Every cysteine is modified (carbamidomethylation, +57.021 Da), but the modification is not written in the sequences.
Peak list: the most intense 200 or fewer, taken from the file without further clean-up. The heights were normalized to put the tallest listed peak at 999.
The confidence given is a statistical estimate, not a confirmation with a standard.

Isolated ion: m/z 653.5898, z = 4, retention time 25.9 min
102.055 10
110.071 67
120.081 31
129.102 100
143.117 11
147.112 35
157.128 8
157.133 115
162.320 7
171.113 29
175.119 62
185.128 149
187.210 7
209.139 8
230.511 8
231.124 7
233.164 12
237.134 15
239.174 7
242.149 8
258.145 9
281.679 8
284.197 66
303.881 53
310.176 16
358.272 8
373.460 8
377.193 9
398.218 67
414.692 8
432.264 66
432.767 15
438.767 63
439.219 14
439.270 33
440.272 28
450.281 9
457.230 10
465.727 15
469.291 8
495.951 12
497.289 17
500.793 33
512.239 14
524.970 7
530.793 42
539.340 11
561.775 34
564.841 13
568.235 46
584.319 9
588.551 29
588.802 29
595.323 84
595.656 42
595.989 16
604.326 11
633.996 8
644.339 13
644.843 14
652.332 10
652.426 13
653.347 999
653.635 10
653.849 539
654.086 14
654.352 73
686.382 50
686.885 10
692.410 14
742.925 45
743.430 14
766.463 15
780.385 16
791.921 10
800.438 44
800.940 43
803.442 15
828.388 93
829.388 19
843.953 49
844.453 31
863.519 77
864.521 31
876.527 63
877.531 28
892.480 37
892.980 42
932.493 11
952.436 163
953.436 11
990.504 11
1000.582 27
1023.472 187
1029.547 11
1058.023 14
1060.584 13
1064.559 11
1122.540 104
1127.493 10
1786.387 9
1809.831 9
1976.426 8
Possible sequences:
#1 LFHVSEDPSDLNEKHPNLVHKR | 99%
PTMs: none | Error: -0.1 ppm | Intensity explained: 27% | Bond coverage: 15 of 21 | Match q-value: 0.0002 | Protein match: Glycogen debranching enzyme (AGL, P35573) | Position in protein: 1338-1359 | Measured neutral mass: 2610.330 Da
What each peak is:
- 102.055: immonium E
- 110.071: immonium H
- 120.081: immonium F
- 175.119: y1
- 233.164: a2
- 398.218: b3
- 432.264: y7^2
- 432.767: y7^2 13C
- 469.291: a4
- 497.289: b4
- 500.793: y8^2
- 539.340: y4
- 564.841: y9^2
- 584.319: b5
- 588.551: y20^4
- 588.802: y20^4 13C
- 595.323: y15^3
- 595.656: y15^3 13C
- 595.989: y15^3 13C2
- 686.382: y11^2
- 686.885: y11^2 13C
- 742.925: y12^2
- 743.430: y12^2 13C
- 766.463: y6
- 791.921: y13-NH3^2
- 800.438: y13^2
- 800.940: y13^2 13C
- 828.388: b7
- 829.388: b7 13C
- 843.953: y14^2
- 844.453: y14^2 13C
- 863.519: y7
- 864.521: y7 13C
- 892.480: y15^2
- 892.980: y15^2 13C
- 1000.582: y8
- 1058.023: y18^2
- 1127.493: b10

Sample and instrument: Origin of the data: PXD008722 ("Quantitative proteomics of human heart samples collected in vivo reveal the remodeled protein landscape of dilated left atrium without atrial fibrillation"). The sample is from Homo sapiens. Experimental condition: material: right atrium biopsy; clinical group: mitral valve regurgitation; fraction: 5. The digesting enzyme was trypsin. MS2 spectra: HCD, acquired on Q Exactive.